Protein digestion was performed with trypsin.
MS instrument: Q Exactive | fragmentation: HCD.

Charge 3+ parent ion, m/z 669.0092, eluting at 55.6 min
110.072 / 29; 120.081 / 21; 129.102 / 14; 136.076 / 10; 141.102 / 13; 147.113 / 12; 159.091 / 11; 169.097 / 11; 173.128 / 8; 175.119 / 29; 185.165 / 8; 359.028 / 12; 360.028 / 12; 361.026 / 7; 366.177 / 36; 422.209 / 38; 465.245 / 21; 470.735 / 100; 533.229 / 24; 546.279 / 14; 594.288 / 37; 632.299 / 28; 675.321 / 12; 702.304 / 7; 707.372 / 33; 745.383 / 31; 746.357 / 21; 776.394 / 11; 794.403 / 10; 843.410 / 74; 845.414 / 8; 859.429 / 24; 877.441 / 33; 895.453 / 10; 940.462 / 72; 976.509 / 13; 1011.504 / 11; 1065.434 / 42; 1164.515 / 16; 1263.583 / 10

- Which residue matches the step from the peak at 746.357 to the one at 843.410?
  Taking the difference yields 97.053, in agreement with proline (P), residue mass 97.053.

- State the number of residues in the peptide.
  Residues: 18.

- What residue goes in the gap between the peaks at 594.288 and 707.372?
  Peak-to-peak difference 113.084; matches leucine or isoleucine (L/I), residue mass 113.084.

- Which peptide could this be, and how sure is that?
  DLHVEISTVAPPAEAYHR (firm, 99%)

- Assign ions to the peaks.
  110.072 imm. H
136.076 imm. Y
141.102 int AP-CO
169.097 int AP
175.119 y1
366.177 b3
422.209 y7(2+)
465.245 b4
470.735 y8(2+)
546.279 y4
594.288 b5
675.321 y5
707.372 b6
746.357 y6
776.394 b7-H2O
794.403 b7
843.410 y7
877.441 b8-H2O
895.453 b8
940.462 y8
976.509 b9-H2O
1011.504 y9